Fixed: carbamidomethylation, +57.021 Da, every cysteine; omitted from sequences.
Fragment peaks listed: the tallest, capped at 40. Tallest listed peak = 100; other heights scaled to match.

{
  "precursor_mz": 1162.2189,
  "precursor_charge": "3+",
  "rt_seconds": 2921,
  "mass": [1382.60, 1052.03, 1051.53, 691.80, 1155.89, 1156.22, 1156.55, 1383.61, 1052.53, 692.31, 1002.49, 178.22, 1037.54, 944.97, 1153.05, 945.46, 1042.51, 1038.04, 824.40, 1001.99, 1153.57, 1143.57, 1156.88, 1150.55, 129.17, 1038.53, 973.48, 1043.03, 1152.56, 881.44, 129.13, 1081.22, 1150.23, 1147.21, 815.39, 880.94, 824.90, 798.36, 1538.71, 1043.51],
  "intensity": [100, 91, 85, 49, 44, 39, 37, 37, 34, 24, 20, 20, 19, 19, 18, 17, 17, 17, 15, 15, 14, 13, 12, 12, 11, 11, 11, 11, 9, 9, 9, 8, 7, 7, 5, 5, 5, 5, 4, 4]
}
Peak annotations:
y(1)-H2O+	129.17
b(3)++	178.22
y(14)++	691.80
y(17)++	798.36
b(14)++	824.40
b(15)++	880.94
b(16)++	944.97
b(17)++	973.48
b(18)++	1002.49
y(30)-H2O+++	1038.04
b(19)-H2O++	1042.51
b(19)++	1051.53
b(21)++	1143.57
prec-H2O+++	1155.89
y(14)+	1382.60
y(14)+ 13C	1383.61
Possible identities: {"EQPLKGEIESYLMELQGGVPSSSQDSQASSSSK picked at isotope +1": "unlikely, 30%", "EQPLKGEIESYLMELQ(deam)GGVPSSSQDSQASSSSK": "unlikely, 5%"}

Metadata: Sample conditions: run type: standard; material: synthetic tryptic peptide pool. Peptides were fragmented with HCD and the spectra were recorded on Orbitrap Fusion ETD. MS2 resolution: low (0.5 m/z tolerance). These are synthetic peptides, not a digest.